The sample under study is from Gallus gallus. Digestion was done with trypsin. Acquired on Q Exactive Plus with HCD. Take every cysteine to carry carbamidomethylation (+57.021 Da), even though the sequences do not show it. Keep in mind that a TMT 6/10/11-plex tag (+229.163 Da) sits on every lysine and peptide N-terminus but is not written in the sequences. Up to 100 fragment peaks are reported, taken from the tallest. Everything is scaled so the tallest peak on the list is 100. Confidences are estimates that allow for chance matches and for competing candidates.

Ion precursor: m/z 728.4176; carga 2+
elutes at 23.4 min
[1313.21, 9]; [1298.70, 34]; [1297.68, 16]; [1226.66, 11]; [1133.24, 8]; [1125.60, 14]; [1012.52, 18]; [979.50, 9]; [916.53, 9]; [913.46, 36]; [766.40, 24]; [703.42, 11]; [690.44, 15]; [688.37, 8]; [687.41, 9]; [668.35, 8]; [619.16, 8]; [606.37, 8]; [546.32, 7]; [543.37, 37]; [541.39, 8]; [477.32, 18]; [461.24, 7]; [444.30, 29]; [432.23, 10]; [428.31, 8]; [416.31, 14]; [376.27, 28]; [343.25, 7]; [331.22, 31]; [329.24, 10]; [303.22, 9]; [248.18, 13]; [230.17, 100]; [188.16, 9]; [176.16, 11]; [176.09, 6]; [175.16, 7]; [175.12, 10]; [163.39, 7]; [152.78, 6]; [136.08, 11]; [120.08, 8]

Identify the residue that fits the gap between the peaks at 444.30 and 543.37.
gap=99.07; residue=valine (V); residue mass=99.07

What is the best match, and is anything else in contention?
TIVFCETK
Conf.: 0.99

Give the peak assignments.
y(1) 376.27, y(2) 477.32, y(3) 606.37, y(4) 766.40, y(5) 913.46, y(6) 1012.52, y(7) 1125.60, b(1) 331.22, b(2) 444.30, b(3) 543.37, b(4) 690.44, b(6) 979.50, a(1) 303.22, a(2) 416.31, Imm-F 120.08, intact tag 230.17

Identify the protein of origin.
RNA helicase (DDX21, A0A8V0ZUQ0), residues 387 to 394; number of other genes with the same peptide: 1.

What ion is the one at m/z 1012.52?
The signal at m/z 1012.52 is annotated y(6): the last 6 residues (VFCETK), charge 1+.

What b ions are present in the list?
b1, b2, b3, b4 and b6.

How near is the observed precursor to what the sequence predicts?
Calculation gives m/z 728.4177, hence an error of -0.2 ppm.